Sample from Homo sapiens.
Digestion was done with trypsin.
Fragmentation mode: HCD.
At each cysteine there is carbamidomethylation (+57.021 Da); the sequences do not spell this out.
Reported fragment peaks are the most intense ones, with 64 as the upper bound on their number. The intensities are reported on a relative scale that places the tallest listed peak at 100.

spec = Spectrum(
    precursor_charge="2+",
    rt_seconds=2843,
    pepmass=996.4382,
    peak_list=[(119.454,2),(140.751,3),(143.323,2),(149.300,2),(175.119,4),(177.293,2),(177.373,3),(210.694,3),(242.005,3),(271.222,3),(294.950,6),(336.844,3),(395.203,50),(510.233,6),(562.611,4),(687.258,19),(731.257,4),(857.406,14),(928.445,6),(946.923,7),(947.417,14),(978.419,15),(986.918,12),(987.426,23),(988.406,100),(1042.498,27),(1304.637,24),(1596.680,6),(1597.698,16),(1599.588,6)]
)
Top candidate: [Acetyl]-GEENTDYVNASFIDGYR
ID confidence: fairly high
Molecular formula: C86H122N22O33 | Bond coverage: 8 of 16 | Protein's organism: Homo sapiens | Precursor neutral mass: 1990.862 Da | Order not shown by the fragments: E2-D6, Y7-V8, S11-I13, G15-Y16
Ion assignments:
y1	175.12
y3	395.20
y4	510.23
y7	857.41
y8	928.45
y9	1042.50
y11	1304.64
y16(2+)	946.92
precursor-18(2+)	987.43
y16(2+) iso1	947.42